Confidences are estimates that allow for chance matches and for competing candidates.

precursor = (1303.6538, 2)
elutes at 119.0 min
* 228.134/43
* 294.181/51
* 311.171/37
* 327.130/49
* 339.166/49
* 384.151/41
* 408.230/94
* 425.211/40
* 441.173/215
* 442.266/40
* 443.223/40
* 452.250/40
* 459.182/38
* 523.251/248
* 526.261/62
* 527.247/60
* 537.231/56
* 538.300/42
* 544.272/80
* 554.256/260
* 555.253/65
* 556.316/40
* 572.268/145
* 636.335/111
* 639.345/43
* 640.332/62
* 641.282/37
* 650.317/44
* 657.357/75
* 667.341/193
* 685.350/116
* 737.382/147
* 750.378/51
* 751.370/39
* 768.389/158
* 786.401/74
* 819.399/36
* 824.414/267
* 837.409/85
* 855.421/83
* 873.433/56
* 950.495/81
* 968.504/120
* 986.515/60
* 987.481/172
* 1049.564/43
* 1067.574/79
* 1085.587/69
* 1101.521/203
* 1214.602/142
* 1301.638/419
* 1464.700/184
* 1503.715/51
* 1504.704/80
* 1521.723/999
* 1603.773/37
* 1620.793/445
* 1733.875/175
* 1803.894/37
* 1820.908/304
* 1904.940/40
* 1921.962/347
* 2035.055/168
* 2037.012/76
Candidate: ESQGGLLTSLVGYSLNYSTIDNFK, 0.99
PTMs: none; Molecular formula: C116H180N28O40; Calculated monoisotopic mass: 2605.2912 Da; Backbone bonds with an ion: 17 of 23; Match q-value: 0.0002; From protein: Outer membrane protein assembly factor BamA (bamA, A0ABX6EGE8)
Peak assignments: 228.134 [internal-LN], 294.181 [y2], 327.130 [b3-H2O], 384.151 [b4-H2O], 441.173 [b5-H2O], 459.182 [b5], 523.251 [y4], 544.272 [a6], 554.256 [b6-H2O], 572.268 [b6], 636.335 [y5], 657.357 [a7], 667.341 [b7-H2O], 685.350 [b7], 737.382 [y6], 768.389 [b8-H2O], 786.401 [b8], 824.414 [y7], 855.421 [b9-H2O], 873.433 [b9], 968.504 [b10-H2O], 986.515 [b10], 987.481 [y8], 1067.574 [b11-H2O], 1085.587 [b11], 1101.521 [y9], 1214.602 [y10], 1301.638 [y11], 1464.700 [y12], 1503.715 [y13-H2O], 1504.704 [y13-NH3], 1521.723 [y13], 1603.773 [y14-NH3], 1620.793 [y14], 1733.875 [y15], 1803.894 [y16-NH3], 1820.908 [y16], 1904.940 [y17-NH3], 1921.962 [y17], 2035.055 [y18]

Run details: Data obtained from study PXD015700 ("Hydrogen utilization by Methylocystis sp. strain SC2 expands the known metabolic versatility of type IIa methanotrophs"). Sampled organism(s): Methylocystis hydrogenophila. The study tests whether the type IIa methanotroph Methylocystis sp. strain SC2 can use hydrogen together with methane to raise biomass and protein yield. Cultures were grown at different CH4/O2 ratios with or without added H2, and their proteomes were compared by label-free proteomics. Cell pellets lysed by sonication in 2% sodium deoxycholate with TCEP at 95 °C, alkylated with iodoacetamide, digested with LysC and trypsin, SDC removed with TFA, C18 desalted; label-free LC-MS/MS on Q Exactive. Conditions of this sample: strain: SC2; material: cells. The protease used was trypsin. Which instrument? Q Exactive.